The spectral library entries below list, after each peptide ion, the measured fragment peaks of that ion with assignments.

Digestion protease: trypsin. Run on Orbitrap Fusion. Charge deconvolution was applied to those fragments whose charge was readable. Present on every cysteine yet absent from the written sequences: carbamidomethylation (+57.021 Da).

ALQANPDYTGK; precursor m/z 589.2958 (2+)
101.071:53.9 [imm Q]
110.072:15.0
120.081:13.1
129.102:41.0 [y(1)-H2O]
130.087:7.8 [y(1)-NH3]
132.859:6.4
133.076:8.7
136.076:19.6 [imm Y]
147.113:18.5 [y(1)]
152.331:7.9
155.082:10.0
157.134:61.1 [a(2)]
159.113:7.5
169.061:7.4
175.119:32.6
178.053:100.0
183.112:17.9
185.129:21.3 [b(2)]
186.088:29.8
187.108:22.2 [y(2)-NH3]
188.324:8.1
201.086:8.8
201.123:15.3
203.102:63.7
210.025:72.9
221.209:15.1
226.021:22.4
246.942:13.2
261.289:7.2
262.140:9.2
270.145:80.4
288.156:43.8 [y(3)-NH3]
296.129:9.0
305.183:15.1 [y(3)]
313.187:16.3 [b(3)]
329.146:11.0
369.213:37.2
375.225:9.0
418.699:8.3
468.238:13.6 [y(4)]
575.038:14.3
680.319:44.6 [y(6)]
794.366:10.1 [y(7)]
865.396:24.6 [y(8)]
948.447:12.5
1052.507:7.6
Estimated probability: 99%

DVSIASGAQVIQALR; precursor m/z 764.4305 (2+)
110.072:65.1
116.378:13.7
120.081:73.4
129.103:50.4
130.065:17.2
130.087:50.1
136.076:31.5
143.307:15.1
147.113:78.7
155.071:19.0
157.134:47.4
159.092:30.2
171.150:40.3
173.128:51.1
175.120:68.8 [y(1)]
178.054:40.1
185.129:51.6
185.165:23.0
187.108:50.7 [a(2)]
199.071:15.8
199.144:40.4
199.180:52.2
201.124:26.5
210.024:29.5
215.103:51.9 [b(2)]
228.135:19.6
279.135:69.5
284.125:55.4 [b(3)-H2O]
299.171:21.5 [internal-AQV]
302.135:35.2 [b(3)]
487.301:17.1 [y(4)]
600.385:18.0 [y(5)]
762.821:17.4
769.496:100.0
902.799:19.1
925.568:43.1
955.554:25.9 [y(9)]
1042.592:55.8 [y(10)]
1043.612:28.6
1113.632:39.4 [y(11)]
1118.577:51.5
1217.607:20.3
Estimated probability: 99%

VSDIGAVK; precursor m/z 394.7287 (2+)
101.071:6.4
110.061:1.8
110.071:5.0
111.092:1.4
112.076:2.5
112.087:2.1
114.091:5.3
116.070:1.4
117.102:2.4
119.049:3.6
120.081:10.2
127.086:2.8
129.066:6.5
129.102:61.4 [y(1)-H2O]
130.049:1.2
130.086:16.3 [y(1)-NH3]
136.076:5.3
141.066:2.3
141.102:3.6
143.118:5.1
147.113:19.5 [y(1)]
149.024:3.9
152.034:3.0
154.097:2.8
155.081:16.2
156.076:1.3
157.134:3.8
158.092:4.7
159.112:100.0 [a(2)]
160.043:1.4
169.061:9.0
171.113:2.0
171.150:3.2
175.072:1.4
175.119:22.3
181.096:1.3
182.093:1.6
183.076:4.5
183.113:5.0
185.129:2.6
185.164:3.9
186.088:10.5
187.107:19.4 [b(2)]
195.075:7.9
197.128:2.9
200.139:4.5
201.122:3.9
210.025:4.3
212.102:5.3
215.139:1.7
219.966:74.1
226.119:1.1
228.134:4.6 [internal-GAV]
234.145:3.5
235.120:2.1
236.135:2.2
237.976:31.1
242.150:2.4 [internal-IGA]
245.075:2.5
246.181:5.5 [y(2)]
246.952:3.7
264.963:7.5
271.178:2.9
276.028:31.4
294.039:5.9
302.135:2.6 [b(3)]
303.178:2.7
306.169:9.5
316.113:4.0
334.676:6.0
338.029:3.0
340.821:3.8
357.177:4.0 [internal-DIGA]
359.240:6.6
366.802:9.8
374.241:5.2 [y(4)]
409.217:2.6
434.724:2.8
444.199:1.6
444.257:5.2
471.267:14.6
482.270:5.2
487.327:8.4 [y(5)]
488.279:10.9
489.782:1.4
493.264:3.4
528.288:6.3
529.345:5.3
531.305:4.7
557.339:6.3
590.313:1.8
602.349:6.6 [y(6)]
603.308:57.6
616.381:5.8
626.366:1.8
644.375:3.5
675.360:8.2
685.339:4.9
689.381:26.0 [y(7)]
741.365:6.3
Estimated probability: 99%